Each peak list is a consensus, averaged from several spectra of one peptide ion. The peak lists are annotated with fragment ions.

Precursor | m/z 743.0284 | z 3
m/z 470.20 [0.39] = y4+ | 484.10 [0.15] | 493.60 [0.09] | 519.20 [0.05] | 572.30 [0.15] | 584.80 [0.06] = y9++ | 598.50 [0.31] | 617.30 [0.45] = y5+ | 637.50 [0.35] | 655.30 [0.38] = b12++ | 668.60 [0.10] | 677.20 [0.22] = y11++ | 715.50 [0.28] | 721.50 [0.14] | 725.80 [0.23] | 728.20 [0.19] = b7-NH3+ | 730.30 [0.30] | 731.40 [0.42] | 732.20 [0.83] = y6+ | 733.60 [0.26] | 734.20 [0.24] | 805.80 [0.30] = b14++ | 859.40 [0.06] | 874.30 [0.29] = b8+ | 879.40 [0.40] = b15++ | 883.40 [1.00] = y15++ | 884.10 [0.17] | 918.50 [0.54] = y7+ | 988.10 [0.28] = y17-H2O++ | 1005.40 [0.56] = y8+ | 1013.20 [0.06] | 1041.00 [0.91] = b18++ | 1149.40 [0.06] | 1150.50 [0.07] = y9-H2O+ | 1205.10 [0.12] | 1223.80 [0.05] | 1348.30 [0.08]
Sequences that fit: {"YALNPGEEANYSWDFPILK": "90%"}
Modified residues: none
Elemental formula: C105H147N23O31
Calculated mass: 2226.0633 Da
Bonds covered: 9 of 18
Protein's organism: Schizosaccharomyces pombe

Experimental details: The analysed material came from Schizosaccharomyces pombe. The peptide ions were fragmented by CID. Fragment masses are of low resolution, good to about 0.5 m/z.